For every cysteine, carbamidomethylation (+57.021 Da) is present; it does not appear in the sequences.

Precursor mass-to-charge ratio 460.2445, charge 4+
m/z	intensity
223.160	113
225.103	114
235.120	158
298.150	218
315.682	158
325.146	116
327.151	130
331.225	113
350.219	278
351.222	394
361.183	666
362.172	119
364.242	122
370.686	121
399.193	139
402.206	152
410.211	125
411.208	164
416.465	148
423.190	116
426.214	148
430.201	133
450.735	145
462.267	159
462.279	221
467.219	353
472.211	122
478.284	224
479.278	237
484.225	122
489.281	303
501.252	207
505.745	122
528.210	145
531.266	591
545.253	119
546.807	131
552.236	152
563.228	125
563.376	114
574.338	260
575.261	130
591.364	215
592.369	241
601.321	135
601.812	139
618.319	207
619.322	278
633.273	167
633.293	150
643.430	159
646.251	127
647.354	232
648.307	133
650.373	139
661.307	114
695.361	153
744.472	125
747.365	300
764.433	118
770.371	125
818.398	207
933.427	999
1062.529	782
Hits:
1. HIVQIWKDAEEKGER | 99%
Modified residues: none
Chemical formula: C81H128N24O25
Theoretical neutral mass: 1836.9482 Da
Protein: Deoxyhypusine synthase (D1632_16825, A0A3M7L6Z5)
Residues the ladder does not order: H1-V3, G13-R15
Labelled peaks:
m/z 350.219: b3
m/z 361.183: y3
m/z 467.219: y8^2+
m/z 478.284: b4
m/z 489.281: y4
m/z 531.266: y9^2+
m/z 574.338: b5-17
m/z 591.364: b5
m/z 601.812: b10-18^2+
m/z 618.319: y5
m/z 747.365: y6
m/z 818.398: y7
m/z 933.427: y8

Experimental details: The sample was taken from Chryseobacterium nematophagum. Sample conditions: material: culture supernatant (secreted proteins); genotype: wild type; time: overnight culture; extract: TCA precipitation. Protease: trypsin. What were the spectra measured on? timsTOF HT.